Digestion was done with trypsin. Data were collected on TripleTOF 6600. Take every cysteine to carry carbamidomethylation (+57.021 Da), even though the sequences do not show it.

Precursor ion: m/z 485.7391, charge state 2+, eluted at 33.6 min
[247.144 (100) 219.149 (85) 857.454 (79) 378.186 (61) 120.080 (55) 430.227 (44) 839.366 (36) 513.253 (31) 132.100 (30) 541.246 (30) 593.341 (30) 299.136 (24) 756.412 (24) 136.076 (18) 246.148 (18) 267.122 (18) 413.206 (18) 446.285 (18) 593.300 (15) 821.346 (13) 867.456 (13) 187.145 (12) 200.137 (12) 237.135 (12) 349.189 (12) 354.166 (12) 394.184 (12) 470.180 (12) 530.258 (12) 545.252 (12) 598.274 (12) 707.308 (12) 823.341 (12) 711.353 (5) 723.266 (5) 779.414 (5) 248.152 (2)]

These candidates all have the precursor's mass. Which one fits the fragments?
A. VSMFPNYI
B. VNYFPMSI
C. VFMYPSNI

VFMYPSNI, candidate C. Matches among the b and y ions: 2 for A, 2 for B and 8 for C.

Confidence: 95%
Explained peaks: 247.144 [b2], 219.149 [a2], 378.186 [b3], 120.080 [F immonium], 430.227 [y4], 839.366 [b7], 513.253 [a4], 132.100 [y1], 541.246 [b4], 299.136 [PSN internal], 136.076 [Y immonium], 246.148 [y2], 413.206 [y4-NH3], 593.300 [y5], 707.308 [y6-NH3]